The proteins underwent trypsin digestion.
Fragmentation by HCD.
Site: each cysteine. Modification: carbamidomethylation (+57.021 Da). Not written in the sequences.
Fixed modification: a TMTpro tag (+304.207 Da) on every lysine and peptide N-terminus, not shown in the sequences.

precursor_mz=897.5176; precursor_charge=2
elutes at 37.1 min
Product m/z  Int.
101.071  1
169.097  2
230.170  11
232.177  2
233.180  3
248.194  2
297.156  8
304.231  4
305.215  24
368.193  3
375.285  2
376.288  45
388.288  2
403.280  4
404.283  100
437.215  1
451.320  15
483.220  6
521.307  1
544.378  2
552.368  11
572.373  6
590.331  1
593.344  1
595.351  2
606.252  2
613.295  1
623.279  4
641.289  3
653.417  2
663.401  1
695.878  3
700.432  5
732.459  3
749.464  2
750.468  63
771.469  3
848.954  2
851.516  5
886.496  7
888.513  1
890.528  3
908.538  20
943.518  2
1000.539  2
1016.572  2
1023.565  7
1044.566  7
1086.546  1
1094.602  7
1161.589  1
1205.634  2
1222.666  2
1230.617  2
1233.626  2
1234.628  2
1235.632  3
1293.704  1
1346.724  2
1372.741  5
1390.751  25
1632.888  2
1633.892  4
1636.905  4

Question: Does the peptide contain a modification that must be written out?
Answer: Yes. Modification entry: deamidation on N6.

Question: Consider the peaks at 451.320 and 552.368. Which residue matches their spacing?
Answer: The gap equals 101.048 and corresponds to threonine (T), which has a residue mass of 101.048.

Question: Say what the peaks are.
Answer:
b1 404.283
y4 750.468
a1 376.288
y11 1390.751
intact tag 305.215
y6 908.538
y1 451.320
y2 552.368
int. PAQ 297.156
b8 1044.566
y8 1094.602
b6 886.496
y7 1023.565
int. PAQAN[Deamidated] 483.220
b3 572.373
b4 700.432
y11-18 1372.741
y5 851.516
y6-18 890.528
y4-18 732.459
int. PAQA 368.193
y11(2+) 695.878
b5 771.469
y3 653.417
a8 1016.572
y9 1222.666
y9-17 1205.634
int. PA 169.097
b7 943.518
a3 544.378
immonium Q 101.071
prec-18(2+) 888.513
y10 1293.704

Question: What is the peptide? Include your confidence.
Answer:
- VPAQAN[Deamidated]GTPTTK: very strong

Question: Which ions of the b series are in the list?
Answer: b1, b3, b4, b5, b6, b7 and b8.